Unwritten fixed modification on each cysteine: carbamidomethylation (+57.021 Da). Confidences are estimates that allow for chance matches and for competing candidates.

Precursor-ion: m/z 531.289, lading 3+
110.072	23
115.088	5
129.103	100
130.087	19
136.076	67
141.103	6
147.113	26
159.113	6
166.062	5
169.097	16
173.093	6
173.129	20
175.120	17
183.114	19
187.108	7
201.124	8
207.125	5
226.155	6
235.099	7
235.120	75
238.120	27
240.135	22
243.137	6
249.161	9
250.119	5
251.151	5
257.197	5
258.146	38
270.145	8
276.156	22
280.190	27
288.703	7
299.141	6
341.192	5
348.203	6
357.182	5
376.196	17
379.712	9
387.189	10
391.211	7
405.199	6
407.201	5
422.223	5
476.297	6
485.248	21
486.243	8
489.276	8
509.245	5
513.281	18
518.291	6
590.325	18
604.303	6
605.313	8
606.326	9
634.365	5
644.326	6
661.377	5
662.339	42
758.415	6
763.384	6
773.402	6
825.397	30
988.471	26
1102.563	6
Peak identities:
147.113	y1
276.156	y2
405.199	y3
518.291	y4
605.313	y5
662.339	y6
825.397	y7
988.471	y8
257.197	b2
129.103	b2++
130.087	y1-NH3
258.146	y2-H2O
387.189	y3-H2O
644.326	y6-H2O
173.129	int. SL-CO
183.114	int. SL-H2O
201.124	int. SL
207.125	int. PH-CO
226.155	int. KP
235.120	int. PH
243.137	int. LE
251.151	int. HI
348.203	int. PHI
476.297	int. KPHI
110.072	immonium H
136.076	immonium Y
Likeliest peptide: KKPHIYYGSLEEK
Reliability: near certain
Runners-up: n/a
Modifications: none | Elemental formula: C74H114N18O21 | Calculated monoisotopic mass: 1590.8406 Da | Matched intensity: 62% | Taxon: Homo sapiens | Neutral mass: 1590.845 Da

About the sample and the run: Species: Homo sapiens. Precursor fragmentation: HCD.